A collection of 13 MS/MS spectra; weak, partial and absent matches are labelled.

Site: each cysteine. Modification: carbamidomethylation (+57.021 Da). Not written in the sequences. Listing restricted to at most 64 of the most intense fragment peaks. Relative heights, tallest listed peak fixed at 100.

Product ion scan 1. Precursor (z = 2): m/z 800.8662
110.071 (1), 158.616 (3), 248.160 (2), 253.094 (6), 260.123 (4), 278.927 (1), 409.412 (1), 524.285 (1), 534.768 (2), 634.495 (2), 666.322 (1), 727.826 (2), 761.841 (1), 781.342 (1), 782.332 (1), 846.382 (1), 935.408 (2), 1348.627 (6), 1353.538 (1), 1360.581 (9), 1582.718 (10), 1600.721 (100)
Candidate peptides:
1) HDGKEVDEGAWETK, 90%
Calculated mass: 1599.7165 Da
Mass error: +0.8 ppm
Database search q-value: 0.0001
Species: Homo sapiens
Matched peaks: 110.071 is immonium H, 248.160 is y2, 253.094 is b2, 666.322 is b6, 727.826 is b13²⁺, 781.342 is b7, 935.408 is y8, 1348.627 is y12, 1600.721 is p

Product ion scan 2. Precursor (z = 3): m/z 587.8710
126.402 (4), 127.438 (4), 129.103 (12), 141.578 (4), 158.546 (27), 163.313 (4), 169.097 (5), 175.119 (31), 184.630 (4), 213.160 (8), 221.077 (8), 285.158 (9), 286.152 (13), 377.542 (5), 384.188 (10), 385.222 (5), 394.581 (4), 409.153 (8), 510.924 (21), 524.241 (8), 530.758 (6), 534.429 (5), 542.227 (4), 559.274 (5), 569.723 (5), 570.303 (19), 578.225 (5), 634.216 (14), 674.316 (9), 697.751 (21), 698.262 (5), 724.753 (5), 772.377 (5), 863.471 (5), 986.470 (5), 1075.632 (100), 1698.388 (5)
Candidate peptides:
1) VNGDDHHEEDMDM[Oxidation]SD, 55%
Matched peaks: 221.077 is y2, 697.751 is b12²⁺

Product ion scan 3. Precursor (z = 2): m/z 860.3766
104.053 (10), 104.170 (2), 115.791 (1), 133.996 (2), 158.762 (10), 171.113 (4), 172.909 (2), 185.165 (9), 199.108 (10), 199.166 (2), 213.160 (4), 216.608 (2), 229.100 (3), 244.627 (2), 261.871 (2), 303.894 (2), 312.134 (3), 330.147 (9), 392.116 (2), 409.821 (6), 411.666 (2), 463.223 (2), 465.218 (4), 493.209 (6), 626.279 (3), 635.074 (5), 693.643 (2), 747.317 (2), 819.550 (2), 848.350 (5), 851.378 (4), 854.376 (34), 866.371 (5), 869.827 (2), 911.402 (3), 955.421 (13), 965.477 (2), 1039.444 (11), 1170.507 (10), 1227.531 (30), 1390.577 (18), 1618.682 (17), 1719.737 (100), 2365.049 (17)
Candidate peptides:
1) TPMYGSQTPMYGSGSR, 99%
Calculated mass: 1718.7392 Da
Mass error: -0.3 ppm
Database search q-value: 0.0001
Species: Homo sapiens
Matched peaks: 104.053 is immonium M, 171.113 is a2, 199.108 is b2, 229.100 is PM internal, 312.134 is b3-H2O, 330.147 is b3, 463.223 is y5, 493.209 is b4, 626.279 is y6, 747.317 is b7-H2O, 848.350 is b8-H2O, 851.378 is p-H2O²⁺, 854.376 is y8, 866.371 is b8, 955.421 is y9, 1170.507 is y11, 1227.531 is y12, 1390.577 is y13, 1618.682 is y15, 1719.737 is p

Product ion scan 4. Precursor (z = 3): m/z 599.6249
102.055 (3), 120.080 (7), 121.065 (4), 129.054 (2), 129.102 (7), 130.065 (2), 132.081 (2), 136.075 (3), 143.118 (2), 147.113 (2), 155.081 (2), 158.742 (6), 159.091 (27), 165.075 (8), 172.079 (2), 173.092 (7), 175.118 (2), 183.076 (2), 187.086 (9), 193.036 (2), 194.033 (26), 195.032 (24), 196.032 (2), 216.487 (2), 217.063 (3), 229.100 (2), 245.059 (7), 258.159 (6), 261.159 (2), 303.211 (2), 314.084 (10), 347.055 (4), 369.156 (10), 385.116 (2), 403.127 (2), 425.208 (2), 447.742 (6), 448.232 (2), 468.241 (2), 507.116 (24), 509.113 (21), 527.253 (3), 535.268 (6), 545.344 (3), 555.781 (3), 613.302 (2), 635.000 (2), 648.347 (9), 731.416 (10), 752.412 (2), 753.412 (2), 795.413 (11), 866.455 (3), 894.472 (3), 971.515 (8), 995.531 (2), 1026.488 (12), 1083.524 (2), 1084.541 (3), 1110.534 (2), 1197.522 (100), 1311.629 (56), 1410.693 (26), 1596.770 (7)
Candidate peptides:
1) EAWVSNDTYWELRK, 99%
Calculated mass: 1795.8529 Da
Mass error: -0.0 ppm
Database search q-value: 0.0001
Species: Homo sapiens
Matched peaks: 102.055 is a1, 129.102 is y1-H2O, 136.075 is immonium Y, 147.113 is y1, 159.091 is immonium W, 173.092 is a2, 183.076 is b2-H2O, 303.211 is y2, 369.156 is b3-H2O, 447.742 is y6²⁺, 545.344 is y4, 555.781 is y8²⁺, 731.416 is y5, 894.472 is y6, 995.531 is y7, 1110.534 is y8, 1311.629 is y10, 1410.693 is y11, 1596.770 is y12

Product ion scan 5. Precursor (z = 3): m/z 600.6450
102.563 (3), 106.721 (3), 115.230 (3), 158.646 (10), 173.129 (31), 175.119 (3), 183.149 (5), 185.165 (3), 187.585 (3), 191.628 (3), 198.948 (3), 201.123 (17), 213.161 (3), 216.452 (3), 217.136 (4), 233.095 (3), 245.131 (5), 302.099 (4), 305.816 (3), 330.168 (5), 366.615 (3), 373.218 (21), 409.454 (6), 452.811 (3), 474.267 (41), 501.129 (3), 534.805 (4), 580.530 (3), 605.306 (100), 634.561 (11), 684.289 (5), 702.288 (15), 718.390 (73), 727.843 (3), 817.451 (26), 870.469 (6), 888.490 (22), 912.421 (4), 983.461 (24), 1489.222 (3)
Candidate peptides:
1) SLEEGEGPIAVIMTPTR, 99%
Calculated mass: 1798.9135 Da
Mass error: -0.2 ppm
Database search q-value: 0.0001
Species: Homo sapiens
Matched peaks: 173.129 is a2, 175.119 is y1, 185.165 is VI-CO internal, 201.123 is b2, 213.161 is VI internal, 217.136 is IM-CO internal, 233.095 is MT internal, 245.131 is IM internal, 330.168 is b3, 373.218 is y3, 474.267 is y4, 605.306 is y5, 684.289 is b7-H2O, 702.288 is b7, 718.390 is y6, 817.451 is y7, 870.469 is y8-H2O, 888.490 is y8, 912.421 is b9, 983.461 is b10

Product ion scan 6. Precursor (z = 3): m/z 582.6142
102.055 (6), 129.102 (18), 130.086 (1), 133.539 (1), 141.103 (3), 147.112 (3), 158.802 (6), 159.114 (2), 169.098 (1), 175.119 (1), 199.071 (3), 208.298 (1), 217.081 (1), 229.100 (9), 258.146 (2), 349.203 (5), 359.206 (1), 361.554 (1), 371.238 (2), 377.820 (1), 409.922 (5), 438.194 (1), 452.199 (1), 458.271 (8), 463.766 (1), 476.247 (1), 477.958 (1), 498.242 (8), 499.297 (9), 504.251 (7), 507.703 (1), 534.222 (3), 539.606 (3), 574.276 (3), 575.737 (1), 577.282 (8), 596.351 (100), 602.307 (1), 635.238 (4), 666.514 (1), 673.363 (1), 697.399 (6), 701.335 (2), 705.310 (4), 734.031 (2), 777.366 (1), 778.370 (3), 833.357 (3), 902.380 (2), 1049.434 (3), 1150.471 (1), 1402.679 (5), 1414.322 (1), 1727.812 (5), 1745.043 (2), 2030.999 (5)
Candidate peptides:
1) KTESGSDQSETPGAPVR, 90%
Calculated mass: 1744.8228 Da
Mass error: -1.1 ppm
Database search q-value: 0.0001
Species: Homo sapiens
Matched peaks: 102.055 is immonium E, 141.103 is AP-CO internal, 169.098 is AP internal, 175.119 is y1, 199.071 is ES-H2O internal, 217.081 is ES internal, 349.203 is y7²⁺, 371.238 is y3, 499.297 is y5, 575.737 is b11²⁺, 596.351 is y6, 697.399 is y7, 705.310 is b7, 777.366 is b16-H2O²⁺, 833.357 is b8, 902.380 is b9-H2O, 1049.434 is b10, 1150.471 is b11

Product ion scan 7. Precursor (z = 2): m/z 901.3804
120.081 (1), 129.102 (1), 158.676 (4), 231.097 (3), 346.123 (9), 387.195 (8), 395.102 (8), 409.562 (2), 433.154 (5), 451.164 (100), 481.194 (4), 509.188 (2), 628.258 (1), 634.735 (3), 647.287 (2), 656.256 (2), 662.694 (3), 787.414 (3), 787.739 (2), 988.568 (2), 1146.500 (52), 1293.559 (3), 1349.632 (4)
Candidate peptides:
1) TEDYFPCCSERPQL, 90%
Calculated mass: 1800.7447 Da
Mass error: +0.8 ppm
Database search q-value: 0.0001
Species: Homo sapiens
Matched peaks: 120.081 is immonium F, 231.097 is b2, 346.123 is b3, 481.194 is a4, 509.188 is b4, 628.258 is a5, 647.287 is y10²⁺, 656.256 is b5, 1146.500 is y9, 1293.559 is y10

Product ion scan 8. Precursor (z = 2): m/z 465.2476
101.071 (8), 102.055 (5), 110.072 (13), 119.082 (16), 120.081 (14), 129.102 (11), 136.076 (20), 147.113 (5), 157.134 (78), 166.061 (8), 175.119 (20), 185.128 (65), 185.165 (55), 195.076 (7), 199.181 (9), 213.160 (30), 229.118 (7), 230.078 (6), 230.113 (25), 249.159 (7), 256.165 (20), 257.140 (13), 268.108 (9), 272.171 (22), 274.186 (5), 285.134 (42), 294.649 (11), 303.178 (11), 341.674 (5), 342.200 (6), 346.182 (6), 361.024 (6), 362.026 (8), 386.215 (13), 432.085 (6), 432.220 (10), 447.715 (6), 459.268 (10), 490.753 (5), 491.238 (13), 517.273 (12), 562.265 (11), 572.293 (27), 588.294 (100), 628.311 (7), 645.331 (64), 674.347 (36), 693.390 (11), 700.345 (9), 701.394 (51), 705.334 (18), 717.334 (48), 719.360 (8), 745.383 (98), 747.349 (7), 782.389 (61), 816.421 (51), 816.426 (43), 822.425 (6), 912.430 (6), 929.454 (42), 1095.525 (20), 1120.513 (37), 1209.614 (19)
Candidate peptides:
1) VIEPGCVR, 98%
Calculated mass: 928.4800 Da
Mass error: +0.7 ppm
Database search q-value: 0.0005
Species: Homo sapiens
Matched peaks: 102.055 is immonium E, 175.119 is y1, 185.165 is a2, 213.160 is b2, 274.186 is y2, 294.649 is y5²⁺, 342.200 is b3, 491.238 is y4, 588.294 is y5, 717.334 is y6

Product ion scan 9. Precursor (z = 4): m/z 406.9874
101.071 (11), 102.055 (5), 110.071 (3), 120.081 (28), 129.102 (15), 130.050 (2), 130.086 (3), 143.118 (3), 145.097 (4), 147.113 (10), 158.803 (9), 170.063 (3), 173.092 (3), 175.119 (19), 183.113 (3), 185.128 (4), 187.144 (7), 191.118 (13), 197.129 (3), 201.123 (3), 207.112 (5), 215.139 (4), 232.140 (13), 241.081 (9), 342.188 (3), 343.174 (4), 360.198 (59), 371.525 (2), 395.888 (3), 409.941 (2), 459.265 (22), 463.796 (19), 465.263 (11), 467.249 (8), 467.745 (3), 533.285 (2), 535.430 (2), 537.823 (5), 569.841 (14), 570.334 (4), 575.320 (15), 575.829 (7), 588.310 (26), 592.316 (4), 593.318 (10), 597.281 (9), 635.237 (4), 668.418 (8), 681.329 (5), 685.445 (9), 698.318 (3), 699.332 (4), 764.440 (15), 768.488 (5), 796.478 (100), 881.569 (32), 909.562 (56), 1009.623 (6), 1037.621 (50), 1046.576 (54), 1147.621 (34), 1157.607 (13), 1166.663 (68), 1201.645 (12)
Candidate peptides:
1) RRLELQLQEVQGR, 99%
Calculated mass: 1623.9169 Da
Mass error: +2.2 ppm
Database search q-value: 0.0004
Species: Homo sapiens
Matched peaks: 101.071 is immonium Q, 102.055 is immonium E, 175.119 is y1, 232.140 is y2, 342.188 is y3-H2O, 343.174 is y3-NH3, 360.198 is y3, 459.265 is y4, 465.263 is b11³⁺, 575.320 is b9-NH3²⁺, 588.310 is y5, 668.418 is b5, 768.488 is a6, 796.478 is b6, 881.569 is a7, 909.562 is b7, 1009.623 is a8, 1037.621 is b8, 1166.663 is b9

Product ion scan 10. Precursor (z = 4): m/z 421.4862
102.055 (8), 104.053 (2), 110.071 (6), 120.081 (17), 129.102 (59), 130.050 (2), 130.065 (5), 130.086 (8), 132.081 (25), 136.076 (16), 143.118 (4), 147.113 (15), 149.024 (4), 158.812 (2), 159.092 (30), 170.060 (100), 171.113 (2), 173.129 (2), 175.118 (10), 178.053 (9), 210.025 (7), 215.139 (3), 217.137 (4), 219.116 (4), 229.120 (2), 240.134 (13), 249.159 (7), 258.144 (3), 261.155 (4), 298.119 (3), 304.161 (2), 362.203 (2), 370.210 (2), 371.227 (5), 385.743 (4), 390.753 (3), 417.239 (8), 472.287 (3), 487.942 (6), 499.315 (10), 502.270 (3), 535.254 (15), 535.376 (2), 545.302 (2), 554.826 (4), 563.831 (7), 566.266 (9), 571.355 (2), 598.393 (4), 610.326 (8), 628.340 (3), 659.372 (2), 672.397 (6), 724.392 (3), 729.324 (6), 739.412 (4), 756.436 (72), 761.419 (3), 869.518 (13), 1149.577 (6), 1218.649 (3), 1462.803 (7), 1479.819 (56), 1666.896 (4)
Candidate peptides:
1) WQELEKLPLRENK, 99%
Calculated mass: 1681.9152 Da
Mass error: +0.3 ppm
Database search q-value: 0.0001
Species: Homo sapiens
Matched peaks: 102.055 is immonium E, 129.102 is y1-H2O, 130.086 is y1-NH3, 147.113 is y1, 159.092 is immonium W, 261.155 is y2, 298.119 is b2-NH3, 370.210 is y6-NH3²⁺, 371.227 is LEK internal, 499.315 is y8²⁺, 554.826 is y9-H2O²⁺, 563.831 is y9²⁺, 610.326 is PLREN internal, 739.412 is y6-NH3, 756.436 is y6, 869.518 is y7, 1479.819 is y12-NH3

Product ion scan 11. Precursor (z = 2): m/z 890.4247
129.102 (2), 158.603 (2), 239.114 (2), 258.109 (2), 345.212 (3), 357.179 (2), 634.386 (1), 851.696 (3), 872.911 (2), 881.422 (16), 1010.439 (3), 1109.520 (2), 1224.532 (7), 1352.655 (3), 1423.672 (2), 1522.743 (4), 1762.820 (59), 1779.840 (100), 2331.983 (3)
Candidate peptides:
1) QEVAKDVTSETSCPTK, 90%
Calculated mass: 1778.8356 Da
Mass error: -0.4 ppm
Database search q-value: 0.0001
Species: Homo sapiens
Matched peaks: 129.102 is y1-H2O, 258.109 is b2, 345.212 is y3, 357.179 is b3, 881.422 is p-H2O²⁺, 1010.439 is y9, 1109.520 is y10, 1224.532 is y11, 1352.655 is y12, 1423.672 is y13, 1522.743 is y14, 1779.840 is p

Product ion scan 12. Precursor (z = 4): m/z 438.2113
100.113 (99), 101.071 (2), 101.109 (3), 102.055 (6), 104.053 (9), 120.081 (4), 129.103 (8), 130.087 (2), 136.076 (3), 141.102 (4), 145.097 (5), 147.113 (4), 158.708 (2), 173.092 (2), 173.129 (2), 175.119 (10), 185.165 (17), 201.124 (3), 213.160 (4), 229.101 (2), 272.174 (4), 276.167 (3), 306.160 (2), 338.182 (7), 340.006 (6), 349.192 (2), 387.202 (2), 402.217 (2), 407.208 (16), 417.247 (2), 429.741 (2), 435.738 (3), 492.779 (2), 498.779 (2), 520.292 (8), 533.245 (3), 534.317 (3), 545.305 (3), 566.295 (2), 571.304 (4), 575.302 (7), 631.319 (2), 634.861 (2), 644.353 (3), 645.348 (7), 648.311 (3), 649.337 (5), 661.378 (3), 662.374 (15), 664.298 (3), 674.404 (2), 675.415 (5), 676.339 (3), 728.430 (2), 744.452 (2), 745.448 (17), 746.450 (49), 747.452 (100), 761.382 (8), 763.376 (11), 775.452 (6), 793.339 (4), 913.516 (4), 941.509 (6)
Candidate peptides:
1) KIEEVRDAMENEMR, 90%
Calculated mass: 1748.8186 Da
Mass error: -1.4 ppm
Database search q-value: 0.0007
Species: Homo sapiens
Matched peaks: 102.055 is immonium E, 104.053 is immonium M, 175.119 is y1, 306.160 is y2, 435.738 is b7²⁺, 913.516 is a8, 941.509 is b8

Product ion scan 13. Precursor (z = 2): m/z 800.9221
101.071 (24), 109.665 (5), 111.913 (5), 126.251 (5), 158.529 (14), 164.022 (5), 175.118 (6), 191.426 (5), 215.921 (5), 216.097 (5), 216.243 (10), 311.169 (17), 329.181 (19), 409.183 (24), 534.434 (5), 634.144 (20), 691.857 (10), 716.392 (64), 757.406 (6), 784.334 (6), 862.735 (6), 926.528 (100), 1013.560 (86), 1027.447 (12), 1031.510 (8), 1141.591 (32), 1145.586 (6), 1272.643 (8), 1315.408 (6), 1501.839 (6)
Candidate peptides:
1) LSQMQSPIPLTETR, 90%
Calculated mass: 1599.8290 Da
Mass error: +0.4 ppm
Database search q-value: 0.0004
Species: Homo sapiens
Matched peaks: 101.071 is immonium Q, 175.118 is y1, 216.097 is SQ internal, 311.169 is b3-H2O, 329.181 is b3, 691.857 is y12-H2O²⁺, 716.392 is y6, 926.528 is y8, 1013.560 is y9

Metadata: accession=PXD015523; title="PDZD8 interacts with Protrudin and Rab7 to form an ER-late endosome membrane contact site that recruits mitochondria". Organism(s): Homo sapiens. Cleavage enzyme: trypsin. Run on Q Exactive Plus. Note that fragments of known charge are reported as if singly charged.